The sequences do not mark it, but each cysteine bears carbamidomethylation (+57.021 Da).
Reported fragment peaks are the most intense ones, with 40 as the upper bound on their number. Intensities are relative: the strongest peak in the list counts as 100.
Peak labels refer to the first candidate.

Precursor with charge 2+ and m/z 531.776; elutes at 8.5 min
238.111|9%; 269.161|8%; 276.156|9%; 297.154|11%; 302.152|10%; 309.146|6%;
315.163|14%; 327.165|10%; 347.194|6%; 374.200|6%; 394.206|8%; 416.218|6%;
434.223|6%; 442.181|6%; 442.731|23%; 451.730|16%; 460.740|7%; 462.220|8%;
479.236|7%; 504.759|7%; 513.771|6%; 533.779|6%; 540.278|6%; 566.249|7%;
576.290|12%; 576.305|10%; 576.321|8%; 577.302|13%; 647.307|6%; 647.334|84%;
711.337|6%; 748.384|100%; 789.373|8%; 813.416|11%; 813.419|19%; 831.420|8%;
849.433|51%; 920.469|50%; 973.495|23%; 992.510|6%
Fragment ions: y2 +EK (276.16), y3 +A (347.19), y4 +S (434.22), y6 +AA (576.31), y7 +A (647.33), y8 +T (748.38), y9 +T (849.43), y10 +A (920.47), y10++ (460.74), b4 (315.16), b5 +T (416.22), y9-H2O (831.42), y10-H2O++ (451.73), y11-H2O (973.50), b4-H2O (297.15), b7-H2O (540.28)
Putative IDs: {"AAATTAAASAEK": "very high, 99%"}
Theoretical neutral mass: 1061.5353 Da; Explained intensity: 66%; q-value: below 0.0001; Protein's organism: Brucella abortus; Residues whose order the peaks leave open: E11-K12

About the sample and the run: organism=Brucella abortus. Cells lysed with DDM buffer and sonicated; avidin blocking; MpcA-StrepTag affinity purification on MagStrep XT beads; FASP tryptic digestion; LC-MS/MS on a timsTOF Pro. Enzymatic digestion was performed using trypsin. Which instrument? timsTOF Pro.